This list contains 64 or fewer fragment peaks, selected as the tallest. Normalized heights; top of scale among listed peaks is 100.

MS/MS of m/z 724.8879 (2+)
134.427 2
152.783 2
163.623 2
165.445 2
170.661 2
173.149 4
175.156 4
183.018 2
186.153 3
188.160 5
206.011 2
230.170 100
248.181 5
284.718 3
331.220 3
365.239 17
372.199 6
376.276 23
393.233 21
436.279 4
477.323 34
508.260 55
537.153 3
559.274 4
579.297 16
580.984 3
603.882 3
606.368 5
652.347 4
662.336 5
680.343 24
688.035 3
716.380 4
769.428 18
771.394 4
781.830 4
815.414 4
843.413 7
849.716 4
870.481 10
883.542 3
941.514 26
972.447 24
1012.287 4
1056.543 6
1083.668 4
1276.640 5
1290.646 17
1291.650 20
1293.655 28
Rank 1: [+229.1629]-YDATYETK[+229.1629]
Reliability: near certain, 99%
Monoisotopic mass: 1447.7601 Da; Error: +0.8 ppm; Cleavages seen: 7 of 7; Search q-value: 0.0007; Precursor neutral mass: 1447.761 Da
Peak identities:
intact tag: 230.170
a1: 365.239
y1: 376.276
b1: 393.233
y2: 477.323
b2: 508.260
b3: 579.297
y3: 606.368
a4: 652.347
b4-H2O: 662.336
b4: 680.343
precursor-NH3++: 716.380
y4: 769.428
a5: 815.414
b5: 843.413
y5: 870.481
y6: 941.514
b6: 972.447
y7: 1056.543

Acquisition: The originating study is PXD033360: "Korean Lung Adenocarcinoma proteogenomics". Origin (species): Homo sapiens. Sample conditions: material: lung tissue; clinical group: never-smoker lung adenocarcinoma without EGFR or ALK alteration; extract: tryptic peptides, high-pH reversed-phase fraction, global proteome; fraction: 6. Proteins were subjected to digestion with trypsin. Instrument used: Q Exactive. Fragmentation used: HCD.